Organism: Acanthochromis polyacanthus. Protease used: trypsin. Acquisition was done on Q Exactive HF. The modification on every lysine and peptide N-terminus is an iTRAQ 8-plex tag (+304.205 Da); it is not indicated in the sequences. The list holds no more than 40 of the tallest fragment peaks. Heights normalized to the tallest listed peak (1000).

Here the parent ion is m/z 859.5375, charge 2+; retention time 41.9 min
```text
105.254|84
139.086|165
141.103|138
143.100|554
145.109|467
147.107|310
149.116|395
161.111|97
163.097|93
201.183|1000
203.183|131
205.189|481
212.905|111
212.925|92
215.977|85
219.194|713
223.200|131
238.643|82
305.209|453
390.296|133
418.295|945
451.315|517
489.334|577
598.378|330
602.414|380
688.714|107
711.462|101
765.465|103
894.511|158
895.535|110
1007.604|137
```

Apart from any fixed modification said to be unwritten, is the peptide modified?
No, none.

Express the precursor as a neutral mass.
M = (m/z − 1.00728) × 2 = 1717.060 Da.

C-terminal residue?
Lysine (K).

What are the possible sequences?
{"IAIYELLFK": "near certain, 99%"}

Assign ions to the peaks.
mz,ion
418.295,b1+
489.334,b2+
451.315,y1+
305.209,intact tag
602.414,b3+
598.378,y2+
894.511,b5+
1007.604,b6+
390.296,a1+
765.465,b4+
711.462,y3+

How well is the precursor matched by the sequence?
theoretical_mz=859.5393; error=-2.0 ppm.

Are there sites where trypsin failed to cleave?
None present.

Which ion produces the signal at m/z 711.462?
m/z 711.462 = y3+; the last 3 residues (LFK), charge 1+.

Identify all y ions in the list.
y1, y2 and y3.